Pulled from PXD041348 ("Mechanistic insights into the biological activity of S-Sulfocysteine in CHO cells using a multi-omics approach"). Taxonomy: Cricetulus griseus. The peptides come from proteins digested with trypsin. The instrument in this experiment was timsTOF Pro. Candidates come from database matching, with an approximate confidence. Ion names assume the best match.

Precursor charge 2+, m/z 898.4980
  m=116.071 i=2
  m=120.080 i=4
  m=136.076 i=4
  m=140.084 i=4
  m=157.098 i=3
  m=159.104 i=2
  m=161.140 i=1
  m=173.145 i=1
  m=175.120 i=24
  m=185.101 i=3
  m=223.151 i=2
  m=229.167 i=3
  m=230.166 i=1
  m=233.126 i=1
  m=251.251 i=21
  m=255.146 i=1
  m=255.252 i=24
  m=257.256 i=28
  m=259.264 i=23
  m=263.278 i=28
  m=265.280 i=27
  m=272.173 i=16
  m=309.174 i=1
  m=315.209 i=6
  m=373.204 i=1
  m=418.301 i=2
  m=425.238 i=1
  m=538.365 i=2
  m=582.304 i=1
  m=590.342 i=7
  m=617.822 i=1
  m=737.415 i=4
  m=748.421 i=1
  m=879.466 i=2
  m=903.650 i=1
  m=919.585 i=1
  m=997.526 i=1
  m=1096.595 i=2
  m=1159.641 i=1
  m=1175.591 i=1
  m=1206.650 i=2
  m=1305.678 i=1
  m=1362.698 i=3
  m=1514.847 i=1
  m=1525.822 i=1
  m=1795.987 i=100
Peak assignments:
- 175.120: y1 +R
- 272.173: y2 +P
- 1206.650: y10
- 418.301: b1 +[TMTpro]-L
- 590.342: b3 +GD
- 737.415: b4 +F
- 997.526: b6 +PY
- 1096.595: b7 +V
- 255.146: y2-NH3
- 1795.987: prec
- 120.080: Imm-F
- 136.076: Imm-Y
Ranking:
* [TMTpro]-LGDFPYVSILDPR (prob. 0.99)
Modified residues: a TMTpro tag on the N-terminus | Calculated monoisotopic mass: 1794.9841 Da | Error: -1.5 ppm | Neutral mass: 1794.981 Da | Order taken from the database: G2-D3, P5-Y6, S8-D11